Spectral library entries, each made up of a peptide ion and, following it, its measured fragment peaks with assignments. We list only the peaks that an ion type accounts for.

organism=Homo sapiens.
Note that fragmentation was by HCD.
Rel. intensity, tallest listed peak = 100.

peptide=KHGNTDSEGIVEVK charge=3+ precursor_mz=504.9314
> 110.074 | 9 "Imm-H"
> 129.104 | 72 "y1-H2O"
> 130.089 | 22 "y1-NH3"
> 143.120 | 8 "internal GI-CO"
> 147.115 | 37 "y1"
> 171.116 | 6 "internal GI"
> 189.090 | 16 "internal TD-CO"
> 199.075 | 5 "internal TD-H2O"
> 201.127 | 7 "internal VE-CO"
> 217.085 | 19 "internal TD"
> 228.175 | 5 "y2-H2O"
> 229.122 | 25 "internal VE"
> 246.185 | 53 "y2"
> 266.165 | 9 "b2"
> 270.187 | 7 "internal GIV"
> 274.108 | 6 "internal SEG"
> 323.188 | 5 "b3"
> 357.219 | 23 "y3-H2O"
> 375.230 | 29 "y3"
> 399.230 | 17 "internal EGIV"
> 420.207 | 5 "b4-NH3"
> 474.300 | 80 "y4"
> 521.256 | 8 "b5-NH3"
> 538.284 | 8 "b5"
> 587.387 | 17 "y5"
> 644.406 | 100 "y6"
> 653.308 | 20 "b6"
> 722.336 | 22 "b7-H2O"
> 740.343 | 7 "b7"
> 755.438 | 22 "y7-H2O"
> 773.449 | 27 "y7"
> 860.488 | 24 "y8"
> 908.396 | 5 "b9-H2O"
> 926.411 | 35 "b9"
Certainty: firm

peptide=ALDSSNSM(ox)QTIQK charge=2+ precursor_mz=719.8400
> 104.053 | 34 "Imm-M"
> 129.103 | 19 "y1-H2O"
> 130.086 | 12 "y1-NH3"
> 147.113 | 28 "y1"
> 157.134 | 93 "a2"
> 185.129 | 44 "b2"
> 229.118 | 4 "internal LD"
> 257.161 | 12 "y2-H2O"
> 258.146 | 15 "y2-NH3"
> 275.171 | 21 "y2"
> 300.153 | 24 "b3"
> 388.256 | 6 "y3"
> 489.301 | 15 "y4"
> 710.837 | 36 "parent-H2O 2+"
> 764.403 | 13 "y6"
> 851.426 | 18 "y7"
> 965.474 | 23 "y8"
> 1034.501 | 6 "y9-H2O"
> 1052.512 | 100 "y9"
> 1139.531 | 20 "y10"
> 1236.545 | 4 "y11-H2O"
> 1254.559 | 29 "y11"
Certainty: good

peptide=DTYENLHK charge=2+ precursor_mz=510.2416
> 110.071 | 17 "Imm-H"
> 129.102 | 13 "y1-H2O"
> 130.086 | 14 "y1-NH3"
> 136.076 | 100 "Imm-Y"
> 147.113 | 29 "y1"
> 189.087 | 93 "a2"
> 199.071 | 13 "b2-H2O"
> 217.081 | 59 "b2"
> 237.123 | 15 "internal TY-CO"
> 251.151 | 3 "internal LH"
> 265.118 | 14 "internal TY"
> 266.160 | 29 "y2-H2O"
> 284.171 | 38 "y2"
> 293.113 | 17 "internal YE"
> 362.134 | 30 "b3-H2O"
> 365.192 | 14 "internal NLH"
> 397.256 | 12 "y3"
> 402.206 | 6 "y6 2+"
> 407.157 | 4 "internal YEN"
> 493.291 | 3 "y4-H2O"
> 494.238 | 15 "internal ENLH"
> 501.240 | 4 "parent-H2O 2+"
> 622.329 | 23 "y5-H2O"
> 640.341 | 67 "y5"
> 736.314 | 5 "b6"
> 785.394 | 12 "y6-H2O"
> 786.384 | 4 "y6-NH3"
> 803.402 | 84 "y6"
> 873.376 | 7 "b7"
Certainty: firm